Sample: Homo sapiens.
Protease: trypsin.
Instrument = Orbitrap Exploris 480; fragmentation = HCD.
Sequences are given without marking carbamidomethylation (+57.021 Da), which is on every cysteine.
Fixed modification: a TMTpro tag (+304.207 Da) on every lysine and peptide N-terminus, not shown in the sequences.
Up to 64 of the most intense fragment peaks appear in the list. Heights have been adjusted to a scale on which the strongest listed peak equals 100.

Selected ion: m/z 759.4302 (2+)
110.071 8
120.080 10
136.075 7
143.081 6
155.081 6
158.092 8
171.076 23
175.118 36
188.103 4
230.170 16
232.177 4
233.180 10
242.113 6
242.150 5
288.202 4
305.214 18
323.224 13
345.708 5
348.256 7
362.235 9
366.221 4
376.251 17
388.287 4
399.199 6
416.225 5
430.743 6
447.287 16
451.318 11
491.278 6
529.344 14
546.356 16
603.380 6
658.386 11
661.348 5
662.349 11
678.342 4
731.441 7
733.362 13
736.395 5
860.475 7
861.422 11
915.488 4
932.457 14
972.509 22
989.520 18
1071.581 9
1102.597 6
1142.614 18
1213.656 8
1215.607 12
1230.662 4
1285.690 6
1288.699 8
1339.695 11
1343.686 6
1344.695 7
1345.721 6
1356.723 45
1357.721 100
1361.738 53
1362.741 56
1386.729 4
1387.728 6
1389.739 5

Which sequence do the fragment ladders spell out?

The precursor has m/z 759.4302 and charge 2+, which gives a neutral mass of 1516.846 Da.

For the y series, read from the C-terminus and start from water plus a proton (19.018):
y1 175.118: +156.100 = R
y2 288.202: +113.084 = L/I
y4 529.344: +241.142 = possibly L/I + Q
y5 658.386: +129.042 = E
y7 915.488: +257.102 = possibly A + W, or C(+57.02) + P, or E + Q
y8 972.509: +57.021 = G
y9 1071.581: +99.072 = V
y10 1142.614: +71.033 = A
Interval from the last y ion to the full peptide (MH+): 375.24 = A with the terminal +304.21

b ions: N-terminus first, starting mass one proton (1.007):
b1 376.251: +375.244 = A with the terminal +304.21
b2 447.287: +71.036 = A
b3 546.356: +99.069 = V
b4 603.380: +57.024 = G
b5 731.441: +128.061 = Q
b6 860.475: +129.034 = E
b7 989.520: +129.045 = E
b8 1102.597: +113.077 = L/I
b9 1230.662: +128.065 = Q
How far from the last b ion to MH+ minus water? 269.18 = possibly L/I + R

The spectrum matches AAVGQEEIQLR, whose calculated mass is 1516.853 Da. The ladders do not distinguish L from I.

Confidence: high
Marked peaks:
* 175.118 = y1
* 972.509 = y8
* 305.214 = whole tag
* 989.520 = b7
* 1142.614 = y10
* 376.251 = b1
* 546.356 = b3
* 447.287 = b2
* 529.344 = y4
* 658.386 = y5
* 1071.581 = y9
* 158.092 = y1-NH3
* 731.441 = b5
* 348.256 = a1
* 860.475 = b6
* 603.380 = b4
* 1102.597 = b8
* 915.488 = y7
* 1230.662 = b9
* 288.202 = y2